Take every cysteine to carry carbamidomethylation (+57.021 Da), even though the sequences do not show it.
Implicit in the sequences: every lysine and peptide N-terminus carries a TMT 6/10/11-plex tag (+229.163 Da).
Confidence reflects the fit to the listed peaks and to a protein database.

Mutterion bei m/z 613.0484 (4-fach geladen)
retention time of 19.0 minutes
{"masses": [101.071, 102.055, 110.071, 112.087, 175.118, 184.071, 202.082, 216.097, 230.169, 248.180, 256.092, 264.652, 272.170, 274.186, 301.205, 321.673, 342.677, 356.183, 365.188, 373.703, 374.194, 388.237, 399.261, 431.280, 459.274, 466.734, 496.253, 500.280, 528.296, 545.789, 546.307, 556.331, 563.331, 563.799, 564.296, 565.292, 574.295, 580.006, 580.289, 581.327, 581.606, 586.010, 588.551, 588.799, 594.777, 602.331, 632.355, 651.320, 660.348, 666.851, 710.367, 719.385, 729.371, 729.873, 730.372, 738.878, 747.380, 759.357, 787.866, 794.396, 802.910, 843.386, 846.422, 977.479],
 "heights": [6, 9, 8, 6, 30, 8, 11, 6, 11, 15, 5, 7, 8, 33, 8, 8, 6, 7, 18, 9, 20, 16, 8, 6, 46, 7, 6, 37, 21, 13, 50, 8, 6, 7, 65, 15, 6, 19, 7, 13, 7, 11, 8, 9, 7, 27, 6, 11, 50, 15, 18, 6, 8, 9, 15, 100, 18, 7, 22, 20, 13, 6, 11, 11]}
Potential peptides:
  ASASNSQGSELVERHS(+79.97)PEVR, 99%
Modifications: phosphorylation on S16
Theoretical neutral mass: 2448.1597 Da
Mass error: +1.9 ppm
Organism: Danio rerio
Observed mass: 2448.164 Da
Matched peaks: 175.118 [y1+] | 274.186 [y2+] | 500.280 [y4+] | 594.777 [y9++] | 651.320 [y10++] | 759.357 [y12++] | 787.866 [y13++] | 301.205 [b1+] | 388.237 [b2+] | 459.274 [b3+] | 546.307 [b4+] | 660.348 [b5+] | 747.380 [b6+] | 496.253 [y8-H3PO4++] | 545.789 [y9-H3PO4++] | 602.331 [y10-H3PO4++] | 666.851 [y11-H3PO4++] | 710.367 [y12-H3PO4++] | 738.878 [y13-H3PO4++] | 802.910 [y14-H3PO4++] | 843.386 [y14-NH3++] | 846.422 [y15-H3PO4++] | 528.296 [b4-H2O+] | 729.371 [b6-H2O+] | 431.280 [a3+] | 632.355 [a5+] | 719.385 [a6+] | 588.551 [prec-H3PO4++++] | 184.071 [internal-SN-H2O] | 202.082 [internal-SN] | 216.097 [internal-SQ] | 101.071 [Q immonium] | 102.055 [E immonium] | 110.071 [H immonium] | 112.087 [R-NH3 immonium] | 230.169 [intact tag] | 588.799 [prec-H3PO4++++ M+1]

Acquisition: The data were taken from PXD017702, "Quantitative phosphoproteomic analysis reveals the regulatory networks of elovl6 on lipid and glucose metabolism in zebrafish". The sample analysed here came from Danio rerio. Sample details: material: liver; extract: IMAC phosphopeptide enrichment; tmt mix: wild type and elovl6 knockout livers. Digestion was done with trypsin. Run on Q Exactive Plus, fragmented with HCD.